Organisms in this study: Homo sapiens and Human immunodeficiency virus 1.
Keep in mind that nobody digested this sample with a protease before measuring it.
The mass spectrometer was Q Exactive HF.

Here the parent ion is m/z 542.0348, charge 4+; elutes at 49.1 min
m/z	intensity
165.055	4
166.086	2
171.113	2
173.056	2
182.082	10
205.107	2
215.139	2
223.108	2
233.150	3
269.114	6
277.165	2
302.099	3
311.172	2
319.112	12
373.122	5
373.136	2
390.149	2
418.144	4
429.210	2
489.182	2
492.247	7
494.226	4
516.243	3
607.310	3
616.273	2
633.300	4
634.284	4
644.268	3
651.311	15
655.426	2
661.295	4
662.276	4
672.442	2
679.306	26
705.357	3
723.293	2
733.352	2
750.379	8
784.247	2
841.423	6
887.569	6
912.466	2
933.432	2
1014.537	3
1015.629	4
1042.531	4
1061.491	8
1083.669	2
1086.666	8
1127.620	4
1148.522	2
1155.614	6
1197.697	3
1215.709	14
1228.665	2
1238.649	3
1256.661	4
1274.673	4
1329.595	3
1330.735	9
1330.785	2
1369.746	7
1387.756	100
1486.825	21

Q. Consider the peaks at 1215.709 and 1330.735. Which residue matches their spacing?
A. The separation is 115.026, consistent with aspartate (D) at residue mass 115.027.

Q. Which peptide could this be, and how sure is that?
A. GQKDSYVGDEAQSKRGILTL - 0.99

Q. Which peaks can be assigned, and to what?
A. 171.113 internal-GI, 173.056 internal-GD, 215.139 y2-18, 233.150 y2, 302.099 internal-GDE, 373.136 internal-GDEA, 429.210 b4, 494.226 internal-KDSY, 516.243 b5, 607.310 b17^3+, 651.311 a6, 661.295 b6-18, 662.276 b6-17, 672.442 y6, 679.306 b6, 887.569 y8, 1015.629 y9, 1086.666 y10, 1197.697 y11-18, 1215.709 y11, 1330.735 y12, 1369.746 y13-18, 1387.756 y13, 1486.825 y14

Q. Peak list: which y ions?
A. y2, y6, y8, y9, y10, y11, y12, y13 and y14.